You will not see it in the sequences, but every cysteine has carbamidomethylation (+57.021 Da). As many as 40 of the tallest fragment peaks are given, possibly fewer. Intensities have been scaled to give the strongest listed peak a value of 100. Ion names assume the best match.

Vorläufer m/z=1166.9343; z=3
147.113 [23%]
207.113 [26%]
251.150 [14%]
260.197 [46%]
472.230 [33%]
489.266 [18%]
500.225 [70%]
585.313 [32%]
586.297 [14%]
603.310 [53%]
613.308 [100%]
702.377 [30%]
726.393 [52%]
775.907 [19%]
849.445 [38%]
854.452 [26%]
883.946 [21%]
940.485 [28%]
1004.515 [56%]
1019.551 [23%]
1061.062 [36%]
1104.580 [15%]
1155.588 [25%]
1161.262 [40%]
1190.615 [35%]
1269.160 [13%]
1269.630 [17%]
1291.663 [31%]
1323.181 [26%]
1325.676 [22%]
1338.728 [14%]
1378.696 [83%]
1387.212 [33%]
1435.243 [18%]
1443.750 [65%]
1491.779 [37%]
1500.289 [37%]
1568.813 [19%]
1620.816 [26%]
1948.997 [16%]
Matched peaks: 147.113 [y1], 260.197 [y2], 489.266 [y4], 603.310 [y5], 702.377 [y6], 849.445 [y7], 1019.551 [y9], 1190.615 [y11], 1291.663 [y12], 1378.696 [y13], 1491.779 [y14], 1948.997 [y18], 1323.181 [y24++], 1387.212 [y25++], 1443.750 [y26++], 1500.289 [y27++], 1568.813 [y28++], 500.225 [b4], 613.308 [b5], 726.393 [b6], 854.452 [b7], 1338.728 [b11], 775.907 [b13++], 883.946 [b15++], 940.485 [b16++], 1004.515 [b17++], 1061.062 [b18++], 1104.580 [b19++], 1325.676 [b24++], 1435.243 [y26-NH3++], 1620.816 [b14-NH3], 207.113 [a2], 472.230 [a4], 585.313 [a5], 1161.262 [precursor-NH3+++], 251.150 [int(HL)]
Assignment: SFQHLLQTLNRPDSELQLSTGNGLFVNNDLK
Reliability: near certain, 99%
Elemental formula: C153H244N44O50 | Error: -2.6 ppm | Matched intensity: 95% | Residues the ladder does not order: S1-Q3, T8-R11, P12-D13, S14-E15, G21-N22, G23-L24, N28-D29

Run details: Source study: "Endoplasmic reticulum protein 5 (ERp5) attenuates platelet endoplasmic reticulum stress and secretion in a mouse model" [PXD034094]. The origin of the sample is Mus musculus. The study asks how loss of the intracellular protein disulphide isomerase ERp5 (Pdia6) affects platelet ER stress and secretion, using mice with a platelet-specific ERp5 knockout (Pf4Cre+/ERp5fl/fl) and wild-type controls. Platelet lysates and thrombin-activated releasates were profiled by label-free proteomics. Conditions of this sample: genotype: wild type; material: platelet releasate; treatment: thrombin 0.5 U/ml; time: 5 min; sex: male. The proteins underwent trypsin digestion. Acquisition: HCD on Q Exactive HF.